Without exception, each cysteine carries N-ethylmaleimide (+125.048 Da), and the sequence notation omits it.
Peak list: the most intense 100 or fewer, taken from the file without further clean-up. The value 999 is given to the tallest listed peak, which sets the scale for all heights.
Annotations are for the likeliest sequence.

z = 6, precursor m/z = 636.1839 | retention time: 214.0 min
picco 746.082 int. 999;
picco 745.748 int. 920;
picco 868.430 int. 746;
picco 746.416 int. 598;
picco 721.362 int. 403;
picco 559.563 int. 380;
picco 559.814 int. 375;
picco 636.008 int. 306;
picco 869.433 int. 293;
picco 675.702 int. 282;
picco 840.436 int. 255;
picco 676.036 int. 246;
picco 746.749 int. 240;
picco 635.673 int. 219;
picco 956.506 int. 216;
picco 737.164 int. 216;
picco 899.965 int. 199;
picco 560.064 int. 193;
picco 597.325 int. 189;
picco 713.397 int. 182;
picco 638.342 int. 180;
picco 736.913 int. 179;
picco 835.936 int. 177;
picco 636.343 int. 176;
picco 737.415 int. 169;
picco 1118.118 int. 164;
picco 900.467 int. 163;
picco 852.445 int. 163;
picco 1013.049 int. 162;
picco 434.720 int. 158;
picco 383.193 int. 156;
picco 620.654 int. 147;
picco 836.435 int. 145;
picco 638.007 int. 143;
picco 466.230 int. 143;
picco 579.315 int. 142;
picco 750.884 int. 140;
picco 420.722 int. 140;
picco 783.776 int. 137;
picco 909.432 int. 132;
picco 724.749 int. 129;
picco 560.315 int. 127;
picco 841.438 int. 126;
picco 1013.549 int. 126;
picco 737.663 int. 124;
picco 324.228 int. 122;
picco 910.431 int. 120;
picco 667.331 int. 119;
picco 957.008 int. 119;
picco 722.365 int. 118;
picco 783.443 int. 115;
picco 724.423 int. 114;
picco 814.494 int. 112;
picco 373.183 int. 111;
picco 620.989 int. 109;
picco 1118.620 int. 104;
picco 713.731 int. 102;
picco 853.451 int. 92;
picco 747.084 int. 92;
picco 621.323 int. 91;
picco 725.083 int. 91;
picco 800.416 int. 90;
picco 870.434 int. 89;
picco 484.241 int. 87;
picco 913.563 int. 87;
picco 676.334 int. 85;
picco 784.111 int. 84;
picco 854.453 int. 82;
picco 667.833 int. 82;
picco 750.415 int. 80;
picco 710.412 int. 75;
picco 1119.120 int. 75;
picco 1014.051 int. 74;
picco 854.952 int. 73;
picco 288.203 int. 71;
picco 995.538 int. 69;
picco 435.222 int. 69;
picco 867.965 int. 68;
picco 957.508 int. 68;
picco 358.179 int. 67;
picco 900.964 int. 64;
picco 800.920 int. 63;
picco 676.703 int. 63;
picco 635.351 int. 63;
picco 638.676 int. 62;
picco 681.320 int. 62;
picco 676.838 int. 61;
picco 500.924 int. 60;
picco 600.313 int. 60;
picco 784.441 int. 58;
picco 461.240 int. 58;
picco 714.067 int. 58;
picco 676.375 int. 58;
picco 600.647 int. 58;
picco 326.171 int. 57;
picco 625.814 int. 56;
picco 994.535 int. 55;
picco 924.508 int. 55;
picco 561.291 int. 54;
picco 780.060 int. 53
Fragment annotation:
- 746.08: y19³⁺ iso1
- 745.75: y19³⁺
- 868.43: b8
- 746.42: y19³⁺ iso2
- 721.36: b7
- 869.43: b8 iso1
- 675.70: y17³⁺
- 840.44: a8
- 676.04: y17³⁺ iso1
- 746.75: y19³⁺ iso3
- 956.51: y16²⁺
- 899.97: y15²⁺
- 597.33: internal-PGVETI
- 713.40: y18³⁺
- 638.34: y16³⁺ iso1
- 835.94: y14²⁺
- 1118.12: y19²⁺
- 900.47: y15²⁺ iso1
- 1013.05: y17²⁺
- 434.72: b8²⁺
- 383.19: internal-PGVE
- 836.44: y14²⁺ iso1
- 638.01: y16³⁺
- 750.88: y12²⁺
- 783.78: y20³⁺ iso1
- 841.44: a8 iso1
- 1013.55: y17²⁺ iso1
- 324.23: internal-ILP
- 667.33: b13-H2O²⁺
- 957.01: y16²⁺ iso1
- 722.37: b7 iso1
- 783.44: y20³⁺
- 373.18: b3
- 1118.62: y19²⁺ iso1
- 713.73: y18³⁺ iso1
- 800.42: y13²⁺
- 870.43: b8 iso2
- 484.24: internal-PGVET
- 676.33: b13²⁺
- 784.11: y20³⁺ iso2
- 667.83: b13-H2O²⁺ iso1
- 1119.12: y19²⁺ iso2
- 1014.05: y17²⁺ iso2
- 435.22: b8²⁺ iso1
- 867.97: y15-CH4SO²⁺
- 957.51: y16²⁺ iso2
- 900.96: y15²⁺ iso2
- 800.92: y13²⁺ iso1
- 638.68: y16³⁺ iso2
- 676.84: b13²⁺ iso1
- 500.92: y12³⁺
- 600.31: y15³⁺
- 784.44: y20³⁺ iso3
- 714.07: y18³⁺ iso2
- 676.38: y17³⁺ iso2
- 600.65: y15³⁺ iso1
- 625.81: b12²⁺
- 924.51: y16-CH4SO²⁺
- 561.29: b11²⁺
Peptide matches:
1) SERPPPGFPGVETILPLLLQAVHEGRLTM(+15.99)EDIKR: 99%
Mods: oxidation on M29
Theoretical neutral mass: 3811.0455 Da
Precursor mass error: +3.7 ppm
Matched intensity: 66%
Bonds covered: 15 of 33
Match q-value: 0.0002
Order not fixed by the main ion series: S1-R3, P4-G7, P9-V11, H23-R34

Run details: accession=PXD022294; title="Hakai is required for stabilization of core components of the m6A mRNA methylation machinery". The sample was prepared from Drosophila melanogaster. S2R+ cells depleted by dsRNA over 6 days, MG132 for 6 h before RIPA lysis; SILAC heavy/light lysates mixed 1:1, in-gel trypsin digestion, C18 StageTips; LC-MS/MS on Q Exactive Plus, MaxQuant quantification. Experimental condition: strain: S2R+; material: cells; genotype: control knockdown (lacZ dsRNA). Digestion enzyme: trypsin. Precursors were fragmented using HCD; instrument: Q Exactive Plus.